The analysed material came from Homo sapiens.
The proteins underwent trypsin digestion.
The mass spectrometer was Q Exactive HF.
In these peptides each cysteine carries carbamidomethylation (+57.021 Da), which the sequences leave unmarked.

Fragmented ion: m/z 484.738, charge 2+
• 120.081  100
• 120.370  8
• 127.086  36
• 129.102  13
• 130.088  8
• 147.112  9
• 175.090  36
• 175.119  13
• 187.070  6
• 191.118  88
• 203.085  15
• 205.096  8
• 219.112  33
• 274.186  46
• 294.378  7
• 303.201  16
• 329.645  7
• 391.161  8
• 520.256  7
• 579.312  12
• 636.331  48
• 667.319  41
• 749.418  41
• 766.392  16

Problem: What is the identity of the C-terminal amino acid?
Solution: That is arginine (R).

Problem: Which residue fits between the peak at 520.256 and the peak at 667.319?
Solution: The residue mass of phenylalanine (F) is 147.068, which matches the gap of 147.063.

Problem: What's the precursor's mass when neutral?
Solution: The calculation (m/z − 1.00728) × 2 returns 967.461 Da.

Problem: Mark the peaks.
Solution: immonium F at 120.081; y2 at 274.186; y5 at 667.319; a2 at 175.090; y6 at 766.392; b2 at 203.085; y1 at 175.119; y4 at 520.256

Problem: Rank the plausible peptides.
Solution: AMVFMDVR
How sure: 99%
Other candidates: -
Probable second peptide in the scan: AFIGFEGVK [z=2] - y1 at 147.112; b2 at 219.112; y3 at 303.201; y5 at 579.312; y6 at 636.331; y7 at 749.418